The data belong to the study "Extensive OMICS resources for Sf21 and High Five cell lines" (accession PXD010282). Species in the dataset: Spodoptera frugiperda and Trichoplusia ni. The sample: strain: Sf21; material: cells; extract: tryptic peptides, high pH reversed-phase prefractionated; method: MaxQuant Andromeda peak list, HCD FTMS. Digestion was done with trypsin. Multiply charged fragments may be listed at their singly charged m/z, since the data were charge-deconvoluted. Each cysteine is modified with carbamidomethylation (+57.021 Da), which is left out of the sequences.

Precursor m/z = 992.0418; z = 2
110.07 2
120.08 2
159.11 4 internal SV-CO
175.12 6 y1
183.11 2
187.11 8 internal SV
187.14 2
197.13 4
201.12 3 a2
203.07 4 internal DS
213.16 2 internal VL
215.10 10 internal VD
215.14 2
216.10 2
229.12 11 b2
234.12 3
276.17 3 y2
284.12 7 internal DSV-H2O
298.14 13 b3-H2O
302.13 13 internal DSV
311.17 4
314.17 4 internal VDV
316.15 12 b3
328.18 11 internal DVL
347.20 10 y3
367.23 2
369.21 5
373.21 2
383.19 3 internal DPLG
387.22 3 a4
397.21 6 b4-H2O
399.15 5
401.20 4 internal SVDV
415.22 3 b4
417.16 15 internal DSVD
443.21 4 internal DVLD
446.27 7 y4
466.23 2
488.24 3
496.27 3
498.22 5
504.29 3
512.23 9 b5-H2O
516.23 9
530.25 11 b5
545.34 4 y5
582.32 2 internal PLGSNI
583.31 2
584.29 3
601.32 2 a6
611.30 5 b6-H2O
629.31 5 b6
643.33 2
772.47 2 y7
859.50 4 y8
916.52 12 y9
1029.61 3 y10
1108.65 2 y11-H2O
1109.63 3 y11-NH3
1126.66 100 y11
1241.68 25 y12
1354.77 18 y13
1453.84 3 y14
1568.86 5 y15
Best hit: IDSVDVLDPLGSNIVVATR [confident, 99%]
Modified residues: none | Elemental formula: C86H147N23O30 | Calculated mass: 1982.0684 Da | Bonds covered: 16 of 18 | Measured neutral mass: 1982.069 Da